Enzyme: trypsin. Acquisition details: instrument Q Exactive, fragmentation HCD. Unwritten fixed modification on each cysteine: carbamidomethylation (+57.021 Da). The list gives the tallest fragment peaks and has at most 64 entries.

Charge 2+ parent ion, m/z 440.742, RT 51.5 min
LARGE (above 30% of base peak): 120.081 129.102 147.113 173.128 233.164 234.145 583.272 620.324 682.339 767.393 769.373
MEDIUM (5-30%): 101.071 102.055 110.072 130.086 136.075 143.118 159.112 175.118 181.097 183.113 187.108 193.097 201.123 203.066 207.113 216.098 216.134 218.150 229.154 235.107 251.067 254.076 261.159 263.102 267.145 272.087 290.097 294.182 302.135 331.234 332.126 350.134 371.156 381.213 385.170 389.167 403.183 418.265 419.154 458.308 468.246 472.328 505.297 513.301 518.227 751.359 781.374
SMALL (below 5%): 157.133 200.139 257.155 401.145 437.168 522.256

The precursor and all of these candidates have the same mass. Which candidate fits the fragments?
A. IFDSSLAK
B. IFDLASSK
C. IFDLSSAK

A fits best.

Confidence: secure, 99%
Fragment matches: 120.081 [F immonium], 129.102 [y1-H2O], 130.086 [y1-NH3], 147.113 [y1], 200.139 [y2-H2O], 201.123 [y2-NH3], 218.150 [y2], 233.164 [a2], 261.159 [b2], 272.087 [internal DSS-H2O], 290.097 [internal DSS], 331.234 [y3], 332.126 [internal FDS-H2O], 350.134 [internal FDS], 403.183 [internal DSSL], 418.265 [y4], 437.168 [internal FDSS], 505.297 [y5], 620.324 [y6], 767.393 [y7]